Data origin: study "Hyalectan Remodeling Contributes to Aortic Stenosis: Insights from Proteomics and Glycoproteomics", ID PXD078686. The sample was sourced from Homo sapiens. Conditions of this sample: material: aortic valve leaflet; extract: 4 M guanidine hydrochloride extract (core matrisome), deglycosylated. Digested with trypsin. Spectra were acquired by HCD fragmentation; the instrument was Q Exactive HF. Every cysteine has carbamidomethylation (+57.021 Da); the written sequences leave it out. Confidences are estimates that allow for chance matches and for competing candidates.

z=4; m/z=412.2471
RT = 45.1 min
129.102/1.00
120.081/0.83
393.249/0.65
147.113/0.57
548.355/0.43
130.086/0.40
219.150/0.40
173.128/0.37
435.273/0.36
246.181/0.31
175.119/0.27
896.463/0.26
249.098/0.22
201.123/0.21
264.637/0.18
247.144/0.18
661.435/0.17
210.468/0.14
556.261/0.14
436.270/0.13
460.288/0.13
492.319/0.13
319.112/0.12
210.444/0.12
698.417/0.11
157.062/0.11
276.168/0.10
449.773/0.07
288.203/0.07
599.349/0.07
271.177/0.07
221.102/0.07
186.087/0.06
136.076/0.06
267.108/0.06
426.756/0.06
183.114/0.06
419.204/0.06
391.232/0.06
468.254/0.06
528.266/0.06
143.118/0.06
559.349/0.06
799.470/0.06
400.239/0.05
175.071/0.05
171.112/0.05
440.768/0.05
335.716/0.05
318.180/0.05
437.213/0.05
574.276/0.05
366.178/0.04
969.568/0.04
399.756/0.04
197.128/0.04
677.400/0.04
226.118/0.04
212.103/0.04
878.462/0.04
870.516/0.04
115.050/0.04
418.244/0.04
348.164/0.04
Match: KNKDIVTVANAVFVK
Estimated confidence: confident
Competing matches: none found
PTMs: none
Elemental formula: C75H128N20O21
Theoretical neutral mass: 1644.9563 Da
Precursor mass error: +1.8 ppm
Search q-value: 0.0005
Protein match: Glia-derived nexin (SERPINE2, P07093)
Protein positions: 103-117
Residues the ladder does not order: K1-I5, N10-A11
Fragment matches:
* 120.081 = imm. F
* 129.102 = y1-H2O
* 130.086 = y1-NH3
* 147.113 = y1
* 197.128 = y3 2+
* 226.118 = b2-NH3
* 246.181 = y2
* 318.180 = int AVF
* 391.232 = b7-H2O 2+
* 393.249 = y3
* 400.239 = b7 2+
* 440.768 = b8-H2O 2+
* 449.773 = b8 2+
* 468.254 = b4-H2O
* 492.319 = y4
* 599.349 = b5
* 677.400 = y6
* 698.417 = b6
* 799.470 = b7
* 969.568 = b9